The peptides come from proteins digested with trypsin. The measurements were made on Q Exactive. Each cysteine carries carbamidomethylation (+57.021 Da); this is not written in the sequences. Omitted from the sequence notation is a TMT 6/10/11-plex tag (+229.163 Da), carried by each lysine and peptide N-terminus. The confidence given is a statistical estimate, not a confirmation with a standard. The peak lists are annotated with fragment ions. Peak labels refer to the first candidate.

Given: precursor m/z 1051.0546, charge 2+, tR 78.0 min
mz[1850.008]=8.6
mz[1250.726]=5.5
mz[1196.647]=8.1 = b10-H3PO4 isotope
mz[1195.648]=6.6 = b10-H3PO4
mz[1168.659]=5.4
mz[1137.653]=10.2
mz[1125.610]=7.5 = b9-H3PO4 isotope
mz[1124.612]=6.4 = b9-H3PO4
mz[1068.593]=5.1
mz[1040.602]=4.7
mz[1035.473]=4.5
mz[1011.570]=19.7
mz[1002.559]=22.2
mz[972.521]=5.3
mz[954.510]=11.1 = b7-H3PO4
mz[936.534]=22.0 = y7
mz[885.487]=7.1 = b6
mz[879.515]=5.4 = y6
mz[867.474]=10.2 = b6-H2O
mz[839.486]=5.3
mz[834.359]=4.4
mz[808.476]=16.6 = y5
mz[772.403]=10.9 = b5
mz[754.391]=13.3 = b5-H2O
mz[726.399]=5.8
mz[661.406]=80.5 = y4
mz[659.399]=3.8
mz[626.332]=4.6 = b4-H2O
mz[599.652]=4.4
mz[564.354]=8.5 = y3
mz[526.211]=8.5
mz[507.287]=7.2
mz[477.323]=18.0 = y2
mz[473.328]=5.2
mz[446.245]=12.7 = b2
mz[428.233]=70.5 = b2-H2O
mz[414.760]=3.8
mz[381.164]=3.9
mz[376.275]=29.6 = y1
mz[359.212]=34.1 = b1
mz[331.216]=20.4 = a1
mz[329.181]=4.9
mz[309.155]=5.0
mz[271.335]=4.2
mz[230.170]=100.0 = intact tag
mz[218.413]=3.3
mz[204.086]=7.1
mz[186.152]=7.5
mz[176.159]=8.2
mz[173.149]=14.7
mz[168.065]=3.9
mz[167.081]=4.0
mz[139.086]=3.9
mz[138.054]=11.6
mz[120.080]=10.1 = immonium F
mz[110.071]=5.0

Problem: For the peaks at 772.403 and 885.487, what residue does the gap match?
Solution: The interval measures 113.084 and matches leucine or isoleucine (L/I), residue mass 113.084.

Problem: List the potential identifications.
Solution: ESPTQIS[Phospho]IGAFPSTK
Estimated confidence: 90%
Alternatives: ES[Phospho]PTQISIGAFPSTK (confidence 5%)

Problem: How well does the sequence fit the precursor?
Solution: The computed m/z is 1051.0528; the error is therefore +1.7 ppm.

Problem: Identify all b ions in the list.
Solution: b1, b2, b5 and b6.

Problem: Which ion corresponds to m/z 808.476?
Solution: m/z 808.476 is assigned as y5, that is, the last 5 residues (FPSTK), charge 1+.